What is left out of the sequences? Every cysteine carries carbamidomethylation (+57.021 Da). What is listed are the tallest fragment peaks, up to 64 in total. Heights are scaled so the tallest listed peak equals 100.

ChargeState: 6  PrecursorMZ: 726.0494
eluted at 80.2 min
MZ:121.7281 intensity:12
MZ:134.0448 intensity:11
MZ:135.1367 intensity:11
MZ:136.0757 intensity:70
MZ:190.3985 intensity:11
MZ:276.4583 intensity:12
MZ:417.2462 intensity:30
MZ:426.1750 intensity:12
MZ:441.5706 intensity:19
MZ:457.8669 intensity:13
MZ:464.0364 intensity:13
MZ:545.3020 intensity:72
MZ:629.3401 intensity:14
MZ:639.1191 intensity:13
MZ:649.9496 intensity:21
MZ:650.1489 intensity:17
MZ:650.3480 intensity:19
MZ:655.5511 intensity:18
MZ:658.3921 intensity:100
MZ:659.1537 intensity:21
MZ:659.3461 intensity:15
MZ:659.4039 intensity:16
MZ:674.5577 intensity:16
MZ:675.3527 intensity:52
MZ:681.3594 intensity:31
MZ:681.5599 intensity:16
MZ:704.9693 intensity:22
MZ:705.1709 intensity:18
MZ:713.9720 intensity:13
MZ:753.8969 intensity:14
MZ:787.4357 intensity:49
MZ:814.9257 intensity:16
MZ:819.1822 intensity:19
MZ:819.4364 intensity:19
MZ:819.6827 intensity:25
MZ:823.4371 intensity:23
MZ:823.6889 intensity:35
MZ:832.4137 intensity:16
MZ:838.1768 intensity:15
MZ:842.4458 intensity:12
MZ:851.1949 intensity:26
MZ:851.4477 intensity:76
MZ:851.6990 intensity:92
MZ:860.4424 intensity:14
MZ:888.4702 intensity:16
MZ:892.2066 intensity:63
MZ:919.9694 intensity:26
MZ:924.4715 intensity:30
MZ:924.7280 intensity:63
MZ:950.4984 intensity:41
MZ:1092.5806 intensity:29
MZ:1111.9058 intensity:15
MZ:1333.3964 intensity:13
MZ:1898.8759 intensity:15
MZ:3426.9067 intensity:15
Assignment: DKQHEREKNALNAELEAERQSRQKLLSAQYELQERI (prob. 60%)
Measured neutral mass: 4350.253 Da
Labelled peaks: imm(Y) at 136.0757; y3 at 417.2462; y4 at 545.3020; y5 at 658.3921; b11²⁺ at 675.3527; y6 at 787.4357; b14²⁺ at 832.4137; y7 at 950.4984

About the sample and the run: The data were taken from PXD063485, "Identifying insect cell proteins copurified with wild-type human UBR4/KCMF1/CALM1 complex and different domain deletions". Taxonomy: Trichoplusia ni. Proteins were proteolysed with Asp-N. Spectra were recorded on Orbitrap Exploris 480 using HCD fragmentation.